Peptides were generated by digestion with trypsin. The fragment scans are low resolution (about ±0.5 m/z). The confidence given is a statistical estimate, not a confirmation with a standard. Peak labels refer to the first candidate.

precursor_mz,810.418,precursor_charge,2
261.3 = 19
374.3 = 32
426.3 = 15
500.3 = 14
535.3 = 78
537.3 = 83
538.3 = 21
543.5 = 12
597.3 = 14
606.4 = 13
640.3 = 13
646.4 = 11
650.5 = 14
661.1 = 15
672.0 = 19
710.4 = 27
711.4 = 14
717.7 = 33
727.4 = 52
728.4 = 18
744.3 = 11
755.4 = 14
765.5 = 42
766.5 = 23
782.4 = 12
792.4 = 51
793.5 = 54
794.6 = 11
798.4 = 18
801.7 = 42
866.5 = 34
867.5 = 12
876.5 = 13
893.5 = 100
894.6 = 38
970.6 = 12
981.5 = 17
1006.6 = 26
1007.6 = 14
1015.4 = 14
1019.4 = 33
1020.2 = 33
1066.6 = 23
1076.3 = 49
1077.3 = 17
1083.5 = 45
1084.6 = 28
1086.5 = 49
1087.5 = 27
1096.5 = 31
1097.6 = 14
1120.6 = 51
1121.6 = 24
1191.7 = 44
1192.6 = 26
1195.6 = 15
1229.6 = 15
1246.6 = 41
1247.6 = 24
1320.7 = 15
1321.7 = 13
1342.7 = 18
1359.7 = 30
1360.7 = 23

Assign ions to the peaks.
261.3 -> y2 +NK; 374.3 -> y3 +I; 537.3 -> y4 +Y; 650.5 -> y5 +L; 765.5 -> y6 +D; 893.5 -> y7 +Q; 1006.6 -> y8 +I; 1120.6 -> y9 +N; 1191.7 -> y10 +A; 1320.7 -> y11 +E; 661.1 -> y11^2; 717.7 -> y12^2 +L; 500.3 -> b5; 727.4 -> b7 +NI; 970.6 -> b9 +QD; 1083.5 -> b10 +L; 1246.6 -> b11 +Y; 1359.7 -> b12 +I; 876.5 -> y7-17; 597.3 -> b6-17; 710.4 -> b7-17; 1066.6 -> b10-17; 1229.6 -> b11-17; 1342.7 -> b12-17; 801.7 -> precursor-18^2; 538.3 -> y4+i; 711.4 -> b7-17+i; 728.4 -> b7+i; 766.5 -> y6+i; 894.6 -> y7+i; 1007.6 -> y8+i; 1084.6 -> b10+i; 1121.6 -> y9+i; 1192.6 -> y10+i; 1247.6 -> b11+i; 1321.7 -> y11+i; 1360.7 -> b12+i

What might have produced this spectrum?
DALEANIQDLYINK [very strong]

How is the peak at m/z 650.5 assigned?
m/z 650.5 represents y5, namely the last 5 residues (LYINK), charge 1+.

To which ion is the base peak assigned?
The ion y7 accounts for m/z 893.5: the last 7 residues (QDLYINK), charge 1+.